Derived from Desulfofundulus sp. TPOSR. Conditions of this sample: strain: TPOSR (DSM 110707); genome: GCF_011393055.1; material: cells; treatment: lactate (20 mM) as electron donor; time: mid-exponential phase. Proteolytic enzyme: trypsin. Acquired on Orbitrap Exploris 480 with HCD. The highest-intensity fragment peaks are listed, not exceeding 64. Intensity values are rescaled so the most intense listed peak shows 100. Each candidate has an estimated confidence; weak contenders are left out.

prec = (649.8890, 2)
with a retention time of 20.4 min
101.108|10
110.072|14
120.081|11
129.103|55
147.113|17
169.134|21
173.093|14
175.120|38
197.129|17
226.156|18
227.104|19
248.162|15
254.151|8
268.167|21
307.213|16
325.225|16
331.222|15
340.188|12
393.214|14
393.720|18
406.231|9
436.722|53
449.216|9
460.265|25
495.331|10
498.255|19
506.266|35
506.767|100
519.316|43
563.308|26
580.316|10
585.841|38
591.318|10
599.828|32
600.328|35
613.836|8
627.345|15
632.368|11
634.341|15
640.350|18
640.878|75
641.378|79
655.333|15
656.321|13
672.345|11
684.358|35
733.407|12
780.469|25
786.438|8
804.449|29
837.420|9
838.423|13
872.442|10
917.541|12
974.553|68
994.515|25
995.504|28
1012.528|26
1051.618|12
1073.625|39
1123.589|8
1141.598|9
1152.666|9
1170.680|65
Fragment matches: 147.113 is y1 | 248.162 is y2 | 406.231 is y4 | 519.316 is y5 | 634.341 is y6 | 733.407 is y7 | 804.449 is y8 | 917.541 is y9 | 974.553 is y10 | 1073.625 is y11 | 1170.680 is y12 | 585.841 is y12²⁺ | 226.156 is b2 | 325.225 is b3 | 495.331 is b5 | 780.469 is b8 | 1051.618 is b11 | 1152.666 is b12 | 129.103 is y1-H2O | 786.438 is y8-H2O | 393.720 is y8-H2O²⁺ | 307.213 is b3-H2O | 101.108 is a1 | 641.378 is p-NH3²⁺ | 169.134 is internal PV-CO | 197.129 is internal PV | 254.151 is internal PVG
Suggested sequence: KPVGLAVDLGTTK
Certainty: 99%
Modifications: none | Molecular formula: C58H103N15O18 | Explained intensity: 45% | Residues whose order the peaks leave open: G10-T11